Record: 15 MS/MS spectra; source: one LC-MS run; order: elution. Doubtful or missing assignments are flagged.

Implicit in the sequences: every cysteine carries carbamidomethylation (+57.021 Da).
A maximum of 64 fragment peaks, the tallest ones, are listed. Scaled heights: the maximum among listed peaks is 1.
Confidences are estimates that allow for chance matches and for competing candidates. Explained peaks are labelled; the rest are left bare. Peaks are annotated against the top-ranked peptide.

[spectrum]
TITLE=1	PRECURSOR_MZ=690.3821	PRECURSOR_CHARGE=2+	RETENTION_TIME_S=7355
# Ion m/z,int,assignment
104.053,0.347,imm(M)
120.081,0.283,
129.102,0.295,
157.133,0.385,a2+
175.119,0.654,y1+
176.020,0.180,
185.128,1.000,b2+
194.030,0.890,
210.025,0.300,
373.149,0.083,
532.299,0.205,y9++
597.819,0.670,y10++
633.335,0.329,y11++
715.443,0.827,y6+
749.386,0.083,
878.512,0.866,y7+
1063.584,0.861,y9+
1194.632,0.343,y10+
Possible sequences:
1. IAMGQYGLELKR via the M+1 peak - high

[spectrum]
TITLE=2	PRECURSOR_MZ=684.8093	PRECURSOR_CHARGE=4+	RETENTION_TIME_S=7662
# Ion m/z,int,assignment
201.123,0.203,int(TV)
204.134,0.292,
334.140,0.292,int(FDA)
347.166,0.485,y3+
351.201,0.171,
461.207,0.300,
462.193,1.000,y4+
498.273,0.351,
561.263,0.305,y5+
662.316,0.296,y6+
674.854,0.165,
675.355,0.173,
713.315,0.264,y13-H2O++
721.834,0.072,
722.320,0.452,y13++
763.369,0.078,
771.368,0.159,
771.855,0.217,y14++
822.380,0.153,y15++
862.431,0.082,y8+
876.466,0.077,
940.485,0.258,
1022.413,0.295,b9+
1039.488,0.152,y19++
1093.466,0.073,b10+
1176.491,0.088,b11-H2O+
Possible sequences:
1. YDSVHGTFDATVEADHESLTVN[Deamidated]GDR - fairly high

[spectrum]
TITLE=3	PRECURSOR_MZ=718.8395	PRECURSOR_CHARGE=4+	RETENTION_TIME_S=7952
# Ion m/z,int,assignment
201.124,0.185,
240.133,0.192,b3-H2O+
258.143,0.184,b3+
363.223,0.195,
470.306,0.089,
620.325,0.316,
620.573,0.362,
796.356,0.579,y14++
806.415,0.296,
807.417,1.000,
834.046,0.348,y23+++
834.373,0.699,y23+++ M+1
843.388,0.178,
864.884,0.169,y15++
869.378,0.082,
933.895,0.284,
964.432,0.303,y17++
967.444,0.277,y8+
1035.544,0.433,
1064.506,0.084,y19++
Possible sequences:
1. AVSLGDAESLAQHPASMTHSSYTPQER via the M+2 peak - fairly high

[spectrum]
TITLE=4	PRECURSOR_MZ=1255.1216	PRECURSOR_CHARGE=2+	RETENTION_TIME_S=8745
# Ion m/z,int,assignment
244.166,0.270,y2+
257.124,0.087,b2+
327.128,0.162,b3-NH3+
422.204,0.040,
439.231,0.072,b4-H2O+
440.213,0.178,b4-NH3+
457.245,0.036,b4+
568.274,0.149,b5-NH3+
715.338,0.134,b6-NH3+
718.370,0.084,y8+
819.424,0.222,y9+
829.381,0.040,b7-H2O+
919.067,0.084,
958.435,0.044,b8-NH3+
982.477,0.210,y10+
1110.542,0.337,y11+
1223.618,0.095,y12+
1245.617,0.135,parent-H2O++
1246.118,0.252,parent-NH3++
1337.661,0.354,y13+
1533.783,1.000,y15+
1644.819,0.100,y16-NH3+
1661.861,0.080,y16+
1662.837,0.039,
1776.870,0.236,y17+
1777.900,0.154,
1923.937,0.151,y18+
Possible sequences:
1. QQSLQFDQPVNIQYTSGTTGAPK via the M+1 peak - high

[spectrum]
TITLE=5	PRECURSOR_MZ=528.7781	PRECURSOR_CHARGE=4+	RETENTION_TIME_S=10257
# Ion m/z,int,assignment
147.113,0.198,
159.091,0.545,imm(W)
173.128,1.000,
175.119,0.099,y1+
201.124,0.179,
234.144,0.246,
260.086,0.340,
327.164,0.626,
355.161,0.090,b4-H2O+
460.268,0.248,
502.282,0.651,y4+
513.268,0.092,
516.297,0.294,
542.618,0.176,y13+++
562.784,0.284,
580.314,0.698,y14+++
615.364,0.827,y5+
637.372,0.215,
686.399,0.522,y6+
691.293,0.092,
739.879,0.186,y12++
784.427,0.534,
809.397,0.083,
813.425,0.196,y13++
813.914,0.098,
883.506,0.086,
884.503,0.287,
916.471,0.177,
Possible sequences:
1. ESGVLFWRPTDHALVMPR via the M+1 peak - fairly high

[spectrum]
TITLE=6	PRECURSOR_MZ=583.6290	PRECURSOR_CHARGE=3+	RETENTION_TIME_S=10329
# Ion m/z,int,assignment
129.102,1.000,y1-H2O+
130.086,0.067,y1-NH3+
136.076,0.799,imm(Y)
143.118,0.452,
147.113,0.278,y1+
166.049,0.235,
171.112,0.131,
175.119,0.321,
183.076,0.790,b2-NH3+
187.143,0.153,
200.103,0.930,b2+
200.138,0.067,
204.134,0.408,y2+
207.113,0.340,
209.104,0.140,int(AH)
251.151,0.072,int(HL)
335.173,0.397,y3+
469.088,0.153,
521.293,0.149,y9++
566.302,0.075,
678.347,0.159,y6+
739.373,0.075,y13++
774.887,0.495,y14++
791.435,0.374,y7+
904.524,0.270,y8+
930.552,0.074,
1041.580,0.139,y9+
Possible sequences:
1. AQASDYAHLLTLEMGK via the M+1 peak - high

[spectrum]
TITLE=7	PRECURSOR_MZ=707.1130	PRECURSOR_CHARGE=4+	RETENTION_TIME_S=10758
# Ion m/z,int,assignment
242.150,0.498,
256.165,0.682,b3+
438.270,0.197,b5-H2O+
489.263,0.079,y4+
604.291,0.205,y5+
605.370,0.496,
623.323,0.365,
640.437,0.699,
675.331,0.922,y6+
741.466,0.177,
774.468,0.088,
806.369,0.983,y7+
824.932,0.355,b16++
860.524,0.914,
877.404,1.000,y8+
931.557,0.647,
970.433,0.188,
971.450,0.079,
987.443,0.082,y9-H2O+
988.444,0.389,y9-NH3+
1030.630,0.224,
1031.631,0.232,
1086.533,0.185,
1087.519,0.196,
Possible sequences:
1. AIALSIGEPKHESPAFVAQAMADNLDK via the M+2 peak - fairly high

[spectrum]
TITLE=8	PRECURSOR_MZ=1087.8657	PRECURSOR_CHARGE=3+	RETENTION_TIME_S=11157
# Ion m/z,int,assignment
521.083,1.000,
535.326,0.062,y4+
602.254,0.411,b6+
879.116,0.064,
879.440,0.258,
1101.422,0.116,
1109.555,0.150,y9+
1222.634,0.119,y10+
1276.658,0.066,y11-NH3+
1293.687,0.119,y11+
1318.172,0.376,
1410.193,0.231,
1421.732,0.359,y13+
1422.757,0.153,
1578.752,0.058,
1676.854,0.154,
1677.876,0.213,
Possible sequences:
1. RDASGDPSSSTATGTATYLGAALWTASEPYKK via the M+1 peak - low

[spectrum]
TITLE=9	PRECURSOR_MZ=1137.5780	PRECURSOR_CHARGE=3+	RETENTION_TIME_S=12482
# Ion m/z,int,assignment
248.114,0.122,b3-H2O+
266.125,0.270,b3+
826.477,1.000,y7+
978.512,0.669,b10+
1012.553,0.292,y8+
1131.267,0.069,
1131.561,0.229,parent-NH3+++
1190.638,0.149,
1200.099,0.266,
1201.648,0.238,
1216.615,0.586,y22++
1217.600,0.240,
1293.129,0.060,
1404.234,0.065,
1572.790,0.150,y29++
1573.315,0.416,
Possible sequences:
1. HGAPLQGAFVPVSENGALLDTDAHWPLQLAER via the M+1 peak - low
2. HGAPLQGAFVPVSEN[Deamidated]GALLDTDAHWPLQLAER - very low

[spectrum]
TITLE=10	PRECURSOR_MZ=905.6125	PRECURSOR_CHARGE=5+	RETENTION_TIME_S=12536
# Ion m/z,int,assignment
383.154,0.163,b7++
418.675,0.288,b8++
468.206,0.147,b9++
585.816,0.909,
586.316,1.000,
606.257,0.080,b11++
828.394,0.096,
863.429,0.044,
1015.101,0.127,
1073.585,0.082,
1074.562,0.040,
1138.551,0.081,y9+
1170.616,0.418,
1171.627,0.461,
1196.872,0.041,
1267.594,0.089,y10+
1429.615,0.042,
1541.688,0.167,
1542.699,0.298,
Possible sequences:
1. HNFDGGHAVFELADGGHHDHM[Oxidation]VNVDTSEVIEFMDAEIEKR via the M+3 peak - low

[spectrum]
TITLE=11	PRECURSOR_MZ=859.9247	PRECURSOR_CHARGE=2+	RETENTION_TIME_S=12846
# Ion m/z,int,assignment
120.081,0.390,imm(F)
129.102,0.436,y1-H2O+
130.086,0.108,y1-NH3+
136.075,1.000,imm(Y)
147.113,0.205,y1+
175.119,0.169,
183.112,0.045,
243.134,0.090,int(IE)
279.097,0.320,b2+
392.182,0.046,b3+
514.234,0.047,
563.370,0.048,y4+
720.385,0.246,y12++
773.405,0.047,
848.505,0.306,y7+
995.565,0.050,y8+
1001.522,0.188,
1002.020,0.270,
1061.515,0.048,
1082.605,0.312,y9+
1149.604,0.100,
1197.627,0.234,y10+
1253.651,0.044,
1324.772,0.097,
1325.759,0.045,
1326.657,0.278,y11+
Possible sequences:
1. YDIEDSFGIDRLFK via the M+1 peak - high

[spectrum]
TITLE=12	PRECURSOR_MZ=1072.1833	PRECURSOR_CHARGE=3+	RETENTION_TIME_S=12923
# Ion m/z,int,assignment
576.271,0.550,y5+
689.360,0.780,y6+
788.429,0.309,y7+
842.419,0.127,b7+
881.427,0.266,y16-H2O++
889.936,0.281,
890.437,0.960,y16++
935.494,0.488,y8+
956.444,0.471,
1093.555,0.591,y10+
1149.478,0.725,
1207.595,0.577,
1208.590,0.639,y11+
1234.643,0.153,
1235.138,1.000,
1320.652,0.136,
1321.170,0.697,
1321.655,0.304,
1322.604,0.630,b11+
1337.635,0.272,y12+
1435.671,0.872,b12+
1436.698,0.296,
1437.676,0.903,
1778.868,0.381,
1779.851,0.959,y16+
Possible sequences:
1. DIKEQEVYMGEIPLMTEN[Deamidated]GTFVINGTER - medium
2. DIKEQEVYMGEIPLMTENGTFVINGTER via the M+1 peak - very low
The extra dalton could be deamidation or an isotope peak.

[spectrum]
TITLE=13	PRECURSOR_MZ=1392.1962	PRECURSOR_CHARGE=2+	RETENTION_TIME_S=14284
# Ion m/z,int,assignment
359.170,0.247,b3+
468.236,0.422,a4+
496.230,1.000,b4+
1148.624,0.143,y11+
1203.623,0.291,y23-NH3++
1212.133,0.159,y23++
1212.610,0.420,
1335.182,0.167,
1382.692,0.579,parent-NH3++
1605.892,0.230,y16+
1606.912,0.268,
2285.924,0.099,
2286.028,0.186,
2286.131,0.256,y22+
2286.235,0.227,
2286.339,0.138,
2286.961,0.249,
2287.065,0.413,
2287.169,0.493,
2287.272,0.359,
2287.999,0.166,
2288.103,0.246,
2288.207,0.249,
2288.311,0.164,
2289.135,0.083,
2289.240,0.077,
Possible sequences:
1. NPFHPFSSFDTATLAGLAYGQTVLAR via the M+2 peak - very low
2. NPFHPFSSFDTATLAGLAYGQ[Deamidated]TVLAR via the M+1 peak - very low
The extra dalton could be deamidation or an isotope peak.

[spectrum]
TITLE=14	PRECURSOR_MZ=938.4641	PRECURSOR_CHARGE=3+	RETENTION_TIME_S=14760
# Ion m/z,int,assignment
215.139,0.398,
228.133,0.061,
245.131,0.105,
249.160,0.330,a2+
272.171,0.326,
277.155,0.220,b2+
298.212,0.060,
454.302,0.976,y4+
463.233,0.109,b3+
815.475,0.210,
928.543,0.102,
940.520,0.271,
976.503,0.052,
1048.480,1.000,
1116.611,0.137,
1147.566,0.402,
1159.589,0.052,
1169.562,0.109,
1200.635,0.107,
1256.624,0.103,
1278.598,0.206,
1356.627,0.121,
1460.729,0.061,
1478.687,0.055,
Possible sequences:
1. LYWLSTGAYTTSYSAVEFN[Deamidated]GFPPLK - very low
2. LYWLSTGAYTTSYSAVEFNGFPPLK via the M+1 peak - very low
The extra dalton could be deamidation or an isotope peak.

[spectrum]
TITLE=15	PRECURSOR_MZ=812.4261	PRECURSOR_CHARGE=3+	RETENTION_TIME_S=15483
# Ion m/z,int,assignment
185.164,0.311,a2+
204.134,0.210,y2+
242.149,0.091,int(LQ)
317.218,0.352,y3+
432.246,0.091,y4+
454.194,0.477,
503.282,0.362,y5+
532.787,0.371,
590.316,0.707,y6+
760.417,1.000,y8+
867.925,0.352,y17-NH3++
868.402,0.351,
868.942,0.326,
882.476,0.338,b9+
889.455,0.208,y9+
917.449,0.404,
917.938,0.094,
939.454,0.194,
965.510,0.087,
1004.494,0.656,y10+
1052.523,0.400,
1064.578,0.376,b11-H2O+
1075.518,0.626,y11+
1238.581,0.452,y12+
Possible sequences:
1. VIGGNLQAEVTLYADEGLSADLGK via the M+2 peak - fairly high

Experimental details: Origin (species): Pseudomonas putida KT2440. Experimental condition: strain: PaW85 (KT2440 isogenic); material: whole cells; genotype: wild type; medium: M9 glucose + casamino acids; time: mid-log phase. Proteolytic enzyme: trypsin. The mass spectrometer was LTQ Orbitrap XL.